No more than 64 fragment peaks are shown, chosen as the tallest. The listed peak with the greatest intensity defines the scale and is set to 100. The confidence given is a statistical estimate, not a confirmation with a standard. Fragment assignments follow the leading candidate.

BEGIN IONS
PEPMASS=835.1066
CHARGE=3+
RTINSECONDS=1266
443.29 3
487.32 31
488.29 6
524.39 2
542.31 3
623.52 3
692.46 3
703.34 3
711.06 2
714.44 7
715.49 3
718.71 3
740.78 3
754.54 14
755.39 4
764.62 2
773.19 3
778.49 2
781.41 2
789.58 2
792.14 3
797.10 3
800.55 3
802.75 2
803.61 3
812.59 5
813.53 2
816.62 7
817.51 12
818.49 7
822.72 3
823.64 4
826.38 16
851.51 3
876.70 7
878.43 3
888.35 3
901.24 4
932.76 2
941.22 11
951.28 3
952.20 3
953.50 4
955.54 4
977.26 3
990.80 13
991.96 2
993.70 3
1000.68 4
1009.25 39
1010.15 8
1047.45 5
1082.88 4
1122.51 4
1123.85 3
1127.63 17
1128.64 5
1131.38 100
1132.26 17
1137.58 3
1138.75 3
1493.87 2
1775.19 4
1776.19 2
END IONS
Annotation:
y4: 487.32
y4 isotope: 488.29
b5: 524.39
b6: 623.52
y6: 703.34
y13 2+: 718.71
y22 3+: 754.54
y15 2+: 812.59
y7: 816.62
b8: 823.64
y17 2+: 876.70
b18 2+: 901.24
y18 2+: 941.22
y8: 953.50
y19 2+: 990.80
b20 2+: 1009.25
y21 2+: 1082.88
y10: 1123.85
y22 2+: 1131.38
Call: NKPAIVEAGGMQALGLHLTDPSQR
How sure: confident
Mods: none
Precursor error: -1.3 ppm
Protein's organism: Homo sapiens
Peptide ends: one end was not made by the enzyme
Order not fixed by the main ion series: N1-K2, A4-I5, G10-M11, Q12-L14, G15-L16, T19-D20, P21-R24

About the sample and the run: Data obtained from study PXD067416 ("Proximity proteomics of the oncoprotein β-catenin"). The biological source of the sample is Homo sapiens. Experimental condition: strain: HEK293T; material: cells, streptavidin pull-down of biotinylated proteins; genotype: BioID-CTNNB1 fusion, transient; treatment: biotin; dose: 50 µM biotin; time: 18 h biotin labelling; medium: DMEM with 10% fetal bovine serum. Cleaved with trypsin. Tandem mass spectra were obtained on LTQ Orbitrap Velos by means of CID fragmentation. Fragment m/z values are accurate only to about 0.5.